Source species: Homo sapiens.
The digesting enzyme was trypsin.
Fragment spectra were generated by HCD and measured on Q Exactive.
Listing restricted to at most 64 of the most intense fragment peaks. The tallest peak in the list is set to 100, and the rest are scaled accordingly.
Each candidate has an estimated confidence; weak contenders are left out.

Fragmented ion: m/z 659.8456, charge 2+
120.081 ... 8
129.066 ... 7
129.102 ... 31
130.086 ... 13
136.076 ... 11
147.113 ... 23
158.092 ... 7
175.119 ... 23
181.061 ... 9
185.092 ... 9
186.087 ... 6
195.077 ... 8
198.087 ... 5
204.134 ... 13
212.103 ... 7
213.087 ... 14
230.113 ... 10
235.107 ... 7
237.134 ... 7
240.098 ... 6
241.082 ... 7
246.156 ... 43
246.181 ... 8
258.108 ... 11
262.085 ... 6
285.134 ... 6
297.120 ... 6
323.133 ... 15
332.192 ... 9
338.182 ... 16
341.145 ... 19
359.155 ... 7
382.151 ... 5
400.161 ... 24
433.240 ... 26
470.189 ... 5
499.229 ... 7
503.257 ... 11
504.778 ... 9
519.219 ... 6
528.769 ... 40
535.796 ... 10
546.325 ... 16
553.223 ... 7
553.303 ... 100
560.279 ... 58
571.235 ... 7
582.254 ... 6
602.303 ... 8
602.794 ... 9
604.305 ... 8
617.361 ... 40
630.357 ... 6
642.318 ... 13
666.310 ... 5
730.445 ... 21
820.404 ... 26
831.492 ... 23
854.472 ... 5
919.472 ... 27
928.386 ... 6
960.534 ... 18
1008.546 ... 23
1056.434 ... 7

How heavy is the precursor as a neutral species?
A neutral mass of 1317.677 Da follows from (m/z − 1.00728) × 2.

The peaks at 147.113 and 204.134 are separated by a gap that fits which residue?
The residue matching the gap of 57.021 is glycine (G), residue mass 57.021.

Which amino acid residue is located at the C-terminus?
Lysine, K.

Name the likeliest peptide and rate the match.
ETQETLALTQGK [99%]

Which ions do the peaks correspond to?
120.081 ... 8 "none"
129.066 ... 7 "none"
129.102 ... 31 "y1-H2O+"
130.086 ... 13 "y1-NH3+"
136.076 ... 11 "none"
147.113 ... 23 "y1+"
158.092 ... 7 "none"
175.119 ... 23 "none"
181.061 ... 9 "none"
185.092 ... 9 "none"
186.087 ... 6 "none"
195.077 ... 8 "none"
198.087 ... 5 "none"
204.134 ... 13 "y2+"
212.103 ... 7 "none"
213.087 ... 14 "b2-H2O+"
230.113 ... 10 "none"
235.107 ... 7 "none"
237.134 ... 7 "none"
240.098 ... 6 "none"
241.082 ... 7 "none"
246.156 ... 43 "none"
246.181 ... 8 "none"
258.108 ... 11 "none"
262.085 ... 6 "none"
285.134 ... 6 "none"
297.120 ... 6 "none"
323.133 ... 15 "none"
332.192 ... 9 "y3+"
338.182 ... 16 "none"
341.145 ... 19 "b3-H2O+"
359.155 ... 7 "b3+"
382.151 ... 5 "none"
400.161 ... 24 "none"
433.240 ... 26 "y4+"
470.189 ... 5 "b4-H2O+"
499.229 ... 7 "none"
503.257 ... 11 "none"
504.778 ... 9 "none"
519.219 ... 6 "none"
528.769 ... 40 "none"
535.796 ... 10 "y10-H2O++"
546.325 ... 16 "y5+"
553.223 ... 7 "none"
553.303 ... 100 "none"
560.279 ... 58 "none"
571.235 ... 7 "b5-H2O+"
582.254 ... 6 "none"
602.303 ... 8 "none"
602.794 ... 9 "none"
604.305 ... 8 "none"
617.361 ... 40 "y6+"
630.357 ... 6 "none"
642.318 ... 13 "none"
666.310 ... 5 "none"
730.445 ... 21 "y7+"
820.404 ... 26 "none"
831.492 ... 23 "y8+"
854.472 ... 5 "none"
919.472 ... 27 "none"
928.386 ... 6 "none"
960.534 ... 18 "y9+"
1008.546 ... 23 "none"
1056.434 ... 7 "none"